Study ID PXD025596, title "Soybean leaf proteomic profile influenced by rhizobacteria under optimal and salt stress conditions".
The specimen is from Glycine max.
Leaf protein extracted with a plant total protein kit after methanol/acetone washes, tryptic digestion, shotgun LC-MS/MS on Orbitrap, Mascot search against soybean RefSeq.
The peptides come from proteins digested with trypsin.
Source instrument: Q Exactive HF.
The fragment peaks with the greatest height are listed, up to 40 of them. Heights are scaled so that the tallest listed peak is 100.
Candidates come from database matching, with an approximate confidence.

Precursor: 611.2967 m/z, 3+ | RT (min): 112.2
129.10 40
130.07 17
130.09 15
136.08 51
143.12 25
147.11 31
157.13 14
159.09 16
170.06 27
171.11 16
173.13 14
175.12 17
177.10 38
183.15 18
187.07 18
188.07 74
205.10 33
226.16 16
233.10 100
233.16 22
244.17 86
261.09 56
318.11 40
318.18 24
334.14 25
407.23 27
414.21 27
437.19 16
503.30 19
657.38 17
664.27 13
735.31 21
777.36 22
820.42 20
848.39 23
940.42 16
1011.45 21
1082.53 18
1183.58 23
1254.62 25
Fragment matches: y1 147.11, y2 244.17, y3 407.23, y5 657.38, y6 820.42, y8 1082.53, y9 1183.58, y10 1254.62, b2 261.09, b3 318.11, y1-H2O 129.10, y1-NH3 130.09, y2-H2O 226.16, a2 233.10, GF-CO internal 177.10, EG internal 187.07, GF internal 205.10, GFI internal 318.18, EGF internal 334.14, YHL internal 414.21, imm(Y) 136.08
Top candidate: MEGFIATDFYHLYPK
Match confidence: very strong
Modified residues: none; Formula: C88H122N18O23S; Bonds covered: 10 of 14; Stretches of unproven order: M1-E2, F4-I5, D8-F9, H11-L12